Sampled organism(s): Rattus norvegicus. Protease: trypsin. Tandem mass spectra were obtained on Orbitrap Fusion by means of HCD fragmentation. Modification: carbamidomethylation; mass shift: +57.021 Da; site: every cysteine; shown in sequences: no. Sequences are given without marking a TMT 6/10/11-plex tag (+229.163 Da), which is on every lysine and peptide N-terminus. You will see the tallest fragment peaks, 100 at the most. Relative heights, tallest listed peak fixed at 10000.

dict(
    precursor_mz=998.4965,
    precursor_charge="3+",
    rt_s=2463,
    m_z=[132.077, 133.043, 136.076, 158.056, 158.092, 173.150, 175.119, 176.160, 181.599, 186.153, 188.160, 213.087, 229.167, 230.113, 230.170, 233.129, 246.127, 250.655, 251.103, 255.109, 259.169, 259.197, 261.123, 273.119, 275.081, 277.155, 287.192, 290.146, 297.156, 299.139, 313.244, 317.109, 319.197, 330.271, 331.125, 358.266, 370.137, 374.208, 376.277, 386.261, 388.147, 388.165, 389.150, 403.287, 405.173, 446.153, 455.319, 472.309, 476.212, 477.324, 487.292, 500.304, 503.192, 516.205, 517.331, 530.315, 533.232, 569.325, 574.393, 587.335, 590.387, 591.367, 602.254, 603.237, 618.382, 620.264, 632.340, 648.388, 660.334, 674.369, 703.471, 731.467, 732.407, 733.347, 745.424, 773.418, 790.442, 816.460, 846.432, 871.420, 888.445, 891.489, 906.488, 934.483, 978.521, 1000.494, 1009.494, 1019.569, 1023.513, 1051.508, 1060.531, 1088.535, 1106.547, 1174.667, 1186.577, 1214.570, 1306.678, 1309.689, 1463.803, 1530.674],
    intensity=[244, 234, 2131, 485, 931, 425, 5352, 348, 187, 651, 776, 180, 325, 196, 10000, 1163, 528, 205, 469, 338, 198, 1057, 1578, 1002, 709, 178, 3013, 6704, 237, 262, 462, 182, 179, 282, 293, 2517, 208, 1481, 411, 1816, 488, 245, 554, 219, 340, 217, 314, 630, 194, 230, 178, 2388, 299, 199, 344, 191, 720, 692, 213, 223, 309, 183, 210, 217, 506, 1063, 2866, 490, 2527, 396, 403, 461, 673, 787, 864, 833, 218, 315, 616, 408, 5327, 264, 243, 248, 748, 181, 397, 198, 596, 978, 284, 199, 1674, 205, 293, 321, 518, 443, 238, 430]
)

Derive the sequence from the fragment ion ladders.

In neutral form, the 3+ precursor at m/z 998.4965 has a mass of 2992.468 Da.

y fragments, read from the C-terminus, starting with one water and one proton (19.018):
y1 175.119: +156.101 = R
y2 290.146: +115.027 = D
y3 405.173: +115.027 = D
y4 476.212: +71.039 = A
y5 533.232: +57.020 = G
y6 620.264: +87.032 = S
y7 733.347: +113.083 = L/I
y8 846.432: +113.085 = L/I
y9 1009.494: +163.062 = Y
y10 1106.547: +97.053 = P
y11 1463.803: +357.256 = K(+229.16)
Spacing between the final y ion and MH+: 1529.67 = an unread stretch

Reading from the N-terminal end, the b series starts at a proton (1.007):
b1 287.192: +286.185 = G with the terminal +229.16
b2 386.261: +99.069 = V
b3 500.304: +114.043 = N
b4 660.334: +160.030 = C(+57.02)
b5 773.418: +113.084 = L/I
b6 888.445: +115.027 = D
b7 1051.508: +163.063 = Y
b8 1214.570: +163.062 = Y
b? 1530.674: +316.104 = an unread stretch

That gives GVNCLDYY[316.104 Da]KPYLLSGADDR; these steps do not settle the rest. Any L could be I.

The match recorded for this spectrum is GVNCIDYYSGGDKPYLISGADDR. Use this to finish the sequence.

SGGD accounts for the 316.104 gap (calc. 316.102).
The whole peptide comes to 2992.464 Da, against 2992.468 measured.

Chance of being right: 99%
Peak identities:
175.119: y1
290.146: y2
405.173: y3
476.212: y4
533.232: y5
620.264: y6
733.347: y7
846.432: y8
1009.494: y9
1106.547: y10
1463.803: y11
732.407: y11²⁺
287.192: b1
386.261: b2
500.304: b3
660.334: b4
773.418: b5
888.445: b6
1051.508: b7
1214.570: b8
1530.674: b12
158.092: y1-NH3
273.119: y2-NH3
388.147: y3-NH3
516.205: y5-NH3
602.254: y6-H2O
603.237: y6-NH3
1088.535: y10-H2O
871.420: b6-NH3
259.197: a1
358.266: a2
472.309: a3
632.340: a4
745.424: a5
1023.513: a7
1186.577: a8
233.129: int PY-CO
251.103: int YS
261.123: int PY
275.081: int NC
277.155: int YL
317.109: int SGGD
331.125: int SGAD
374.208: int PYL
388.165: int NCI
389.150: int CID
455.319: int KP
487.292: int PYLI
503.192: int NCID
530.315: int GDK
587.335: int GGDK
618.382: int KPY
731.467: int KPYL
133.043: imm. C(cam)
136.076: imm. Y
230.170: whole tag